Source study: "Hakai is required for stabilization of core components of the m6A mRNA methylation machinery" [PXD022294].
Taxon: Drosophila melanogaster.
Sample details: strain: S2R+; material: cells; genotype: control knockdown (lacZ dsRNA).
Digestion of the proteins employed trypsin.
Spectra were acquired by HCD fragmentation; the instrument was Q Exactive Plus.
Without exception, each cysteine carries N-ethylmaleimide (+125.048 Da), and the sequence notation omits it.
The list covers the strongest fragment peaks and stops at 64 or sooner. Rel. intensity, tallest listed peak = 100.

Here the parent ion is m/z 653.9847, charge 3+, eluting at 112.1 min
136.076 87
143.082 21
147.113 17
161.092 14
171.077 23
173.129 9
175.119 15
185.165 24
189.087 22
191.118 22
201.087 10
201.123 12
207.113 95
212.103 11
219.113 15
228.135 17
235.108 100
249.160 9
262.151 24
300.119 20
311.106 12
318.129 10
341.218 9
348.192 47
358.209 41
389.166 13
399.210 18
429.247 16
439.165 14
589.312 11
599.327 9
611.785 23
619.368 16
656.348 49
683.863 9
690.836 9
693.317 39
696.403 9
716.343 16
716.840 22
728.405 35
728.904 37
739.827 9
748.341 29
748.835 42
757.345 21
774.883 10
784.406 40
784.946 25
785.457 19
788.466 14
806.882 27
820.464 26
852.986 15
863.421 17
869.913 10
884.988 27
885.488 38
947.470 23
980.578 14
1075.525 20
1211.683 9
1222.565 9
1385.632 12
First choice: AYLVQYM[Oxidation]QYQGSLHSR (prob. 99%)
PTMs: oxidation on M7
Elemental formula: C87H130N24O26S
Error: +0.7 ppm
Share of listed intensity explained: 57%
Bond coverage: 13 of 15
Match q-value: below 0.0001
Protein match: Regulator of nonsense transcripts 1 homolog (Upf1, Q9VYS3)
Protein positions: 781-796
Observed mass: 1958.932 Da
Residues whose order the peaks leave open: A1-Y2, S12-L13
Ion assignments: immonium Y = 136.076 | int SL-CO = 173.129 | y1+ = 175.119 | int SL = 201.123 | a2+ = 207.113 | int VQ = 228.135 | b2+ = 235.108 | y2+ = 262.151 | int YM[Oxidation] = 311.106 | int LVQ = 341.218 | b3+ = 348.192 | y3+ = 399.210 | b4-H2O+ = 429.247 | int QYM[Oxidation] = 439.165 | y5+ = 599.327 | y10++ = 611.785 | y6+ = 656.348 | y11++ = 693.317 | y12-H2O++ = 748.341 | y12-NH3++ = 748.835 | y12++ = 757.345 | y13-CH4SO++ = 774.883 | y7+ = 784.406 | y13++ = 806.882 | y14++ = 863.421 | y8+ = 947.470 | y9+ = 1075.525 | y10+ = 1222.565 | y11+ = 1385.632